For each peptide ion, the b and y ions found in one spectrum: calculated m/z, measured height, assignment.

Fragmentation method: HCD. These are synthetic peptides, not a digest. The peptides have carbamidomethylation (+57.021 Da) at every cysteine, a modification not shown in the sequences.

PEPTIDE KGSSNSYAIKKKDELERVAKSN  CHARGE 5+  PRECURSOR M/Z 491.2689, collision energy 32
133.06	25	y1+
137.08	8	b3++
186.12	5	b2+
220.09	11	y2+
273.16	3	b3+
337.70	2	y6++
348.19	3	y3+
360.19	11	b4+
402.22	3	y7++
458.76	5	y8++
469.92	3	b13+++
472.93	3	y12+++
474.23	20	b5+
515.63	27	y13+++
523.29	10	y9++
553.32	30	y14+++
561.26	36	b6+
577.00	100	y15+++
580.80	11	y10++
631.36	31	y16+++
644.85	15	y11++
660.37	12	y17+++
698.38	4	y18+++
708.89	23	y12++
724.33	4	b7+
727.39	3	y19+++
772.94	15	y13++
829.48	3	y14++
865.00	3	y15++
1160.59	2	y10+

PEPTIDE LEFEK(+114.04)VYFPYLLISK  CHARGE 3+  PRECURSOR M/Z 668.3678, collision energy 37
147.11	12	y1+
234.14	51	y2+
243.13	75	b2+
347.23	37	y3+
390.20	8	b3+
417.26	39	y7++
460.31	42	y4+
490.79	2	y8++
519.24	34	b4+
573.40	42	y5+
736.46	31	y6+
761.38	11	b5+
833.51	100	y7+
860.45	16	b6+
980.58	19	y8+
1023.51	9	b7+
1143.64	13	y9+
1170.58	2	b8+
1242.71	6	y10+

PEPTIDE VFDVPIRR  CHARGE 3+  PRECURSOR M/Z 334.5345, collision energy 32
175.12	61	y1+
271.18	88	y4++
320.72	100	y5++
331.22	4	y2+
362.17	2	b3+
378.23	15	y6++
444.30	7	y3+
451.76	22	y7++
541.36	41	y4+
640.43	3	y5+
755.45	2	y6+

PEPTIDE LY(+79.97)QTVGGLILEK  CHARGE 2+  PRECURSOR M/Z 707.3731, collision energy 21
147.11	8	y1+
276.16	10	y2+
357.12	30	b2+
389.24	18	y3+
485.18	25	b3+
502.32	10	y4+
529.32	2	y10++
586.23	18	b4+
615.41	2	y5+
650.83	3	y11++
672.43	14	y6+
685.30	30	b5+
729.45	100	y7+
742.32	7	b6+
799.34	2	b7+
828.52	20	y8+
912.42	7	b8+
929.57	27	y9+
1025.51	12	b9+
1057.63	24	y10+
1138.59	5	b10+
1267.63	7	b11+
1300.65	3	y11+

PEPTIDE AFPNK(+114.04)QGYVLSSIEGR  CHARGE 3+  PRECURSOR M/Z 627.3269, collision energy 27
175.12	2	y1+
219.11	23	b2+
232.14	8	y2+
316.17	1	b3+
324.67	2	y6++
361.18	12	y3+
381.21	3	y7++
429.22	3	b7++
430.21	1	b4+
474.27	15	y4+
510.75	5	b8++
560.28	3	b9++
561.30	38	y5+
648.33	97	y6+
672.35	2	b5+
725.89	5	y12++
761.42	69	y7+
782.91	4	y13++
800.40	2	b6+
831.43	100	y14++
857.43	3	b7+
860.48	23	y8+
1020.49	7	b8+
1023.55	3	y9+
1080.57	10	y10+
1119.56	7	b9+
1208.63	4	y11+